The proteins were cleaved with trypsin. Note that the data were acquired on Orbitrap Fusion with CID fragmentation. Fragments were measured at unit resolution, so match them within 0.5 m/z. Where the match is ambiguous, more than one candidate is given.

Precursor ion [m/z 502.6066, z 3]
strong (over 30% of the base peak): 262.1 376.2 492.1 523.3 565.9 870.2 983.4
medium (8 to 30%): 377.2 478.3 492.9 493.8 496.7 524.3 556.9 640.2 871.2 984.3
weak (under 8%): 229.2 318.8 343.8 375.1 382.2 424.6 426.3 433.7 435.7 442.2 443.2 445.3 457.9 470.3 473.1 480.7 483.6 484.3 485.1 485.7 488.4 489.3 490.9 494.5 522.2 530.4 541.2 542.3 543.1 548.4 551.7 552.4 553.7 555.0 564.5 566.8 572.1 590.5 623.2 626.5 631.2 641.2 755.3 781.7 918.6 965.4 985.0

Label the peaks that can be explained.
{"y2": 523.3, "y1": 376.2, "b10^2": 565.9, "b9^2": 492.1, "b9": 983.4, "b8": 870.2, "y2^2 or b5-18^2": 262.1, "b8 13C": 871.2, "y2 13C": 524.3, "b9 13C": 984.3, "prec-18^3": 496.7, "y1 13C": 377.2, "b10-18^2": 556.9, "b6": 640.2, "y5^2": 433.7, "b5": 541.2, "b8^2": 435.7, "b6 13C": 641.2, "b7": 755.3, "y3^2": 318.8, "b5 13C": 542.3}

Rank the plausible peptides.
SPNELVDDLFK(+229.16)
Match probability: 98%
Runners-up: -